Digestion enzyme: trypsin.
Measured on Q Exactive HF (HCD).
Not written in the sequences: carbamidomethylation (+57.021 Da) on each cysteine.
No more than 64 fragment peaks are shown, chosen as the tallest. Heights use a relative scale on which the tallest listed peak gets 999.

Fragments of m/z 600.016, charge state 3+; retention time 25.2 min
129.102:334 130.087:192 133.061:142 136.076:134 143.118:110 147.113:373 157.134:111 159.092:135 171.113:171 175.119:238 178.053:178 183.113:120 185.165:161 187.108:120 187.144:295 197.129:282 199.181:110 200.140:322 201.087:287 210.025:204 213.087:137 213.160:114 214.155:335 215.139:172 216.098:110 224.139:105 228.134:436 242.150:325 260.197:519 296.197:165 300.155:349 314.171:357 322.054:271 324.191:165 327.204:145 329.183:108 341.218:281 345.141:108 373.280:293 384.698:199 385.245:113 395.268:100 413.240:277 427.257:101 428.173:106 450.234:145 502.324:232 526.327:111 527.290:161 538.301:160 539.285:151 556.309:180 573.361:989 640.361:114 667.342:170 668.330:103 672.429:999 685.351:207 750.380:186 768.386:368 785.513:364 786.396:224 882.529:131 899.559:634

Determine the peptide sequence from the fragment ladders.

The precursor at m/z 600.016, charge 3+, has a neutral mass of 1797.026 Da.

Starting from water plus a proton (19.018), the y series reads from the C-terminus:
y1 147.113: +128.095 = K
y2 260.197: +113.084 = L/I
y3 373.280: +113.083 = L/I
y4 502.324: +129.044 = E
y5 573.361: +71.037 = A
y6 672.429: +99.068 = V
y7 785.513: +113.084 = L/I
y8 899.559: +114.046 = N
Subtract the last y ion from the whole peptide (MH+): 898.47 = a stretch that the mass alone does not identify

b series, N-terminal residue first, counted from a proton (1.007):
b2 242.150: +241.143 = a gap that may be L/I + Q (this step gives no order)
b3 341.218: +99.068 = V
b 556.309: +215.091 = a gap that may be N + T, or Q + S (this step gives no order)
b 685.351: +129.042 = E
b 786.396: +101.045 = T

Between the cleavages of b 786.396 and y 899.559, by the precursor mass: 113.09 = L/I

Partial sequence: (241.143 Da)V(215.091 Da)ETLNLVAELLK. Any L could be I.

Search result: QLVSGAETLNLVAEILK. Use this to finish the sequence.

241.143: QL, 241.143 by calculation
215.091: SGA, 215.091 by calculation
Calculated mass 1797.025 Da; observed 1797.026 Da.

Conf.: 99%
Annotated peaks:
| m/z | ion |
|---|---|
| 129.102 | y1-H2O |
| 130.087 | y1-NH3 |
| 143.118 | internal-VA-CO |
| 147.113 | y1 |
| 171.113 | internal-VA |
| 185.165 | internal-LV-CO |
| 187.108 | internal-VS |
| 187.144 | y3++ |
| 197.129 | internal-TL-H2O |
| 200.140 | internal-LN-CO |
| 201.087 | internal-AE |
| 213.160 | internal-LV |
| 214.155 | a2 |
| 215.139 | internal-TL |
| 216.098 | internal-SGA |
| 224.139 | b2-H2O |
| 228.134 | internal-LN |
| 242.150 | b2 |
| 260.197 | y2 |
| 300.155 | internal-VAE |
| 314.171 | internal-AEI |
| 324.191 | b3-NH3 |
| 327.204 | internal-NLV |
| 329.183 | internal-TLN |
| 341.218 | b3 |
| 345.141 | internal-SGAE |
| 373.280 | y3 |
| 413.240 | internal-LVAE |
| 427.257 | internal-AEIL |
| 502.324 | y4 |
| 538.301 | b6-H2O |
| 539.285 | b6-NH3 |
| 556.309 | b6 |
| 573.361 | y5 |
| 667.342 | b7-H2O |
| 668.330 | b7-NH3 |
| 672.429 | y6 |
| 685.351 | b7 |
| 768.386 | b8-H2O |
| 785.513 | y7 |
| 786.396 | b8 |
| 882.529 | y8-NH3 |
| 899.559 | y8 |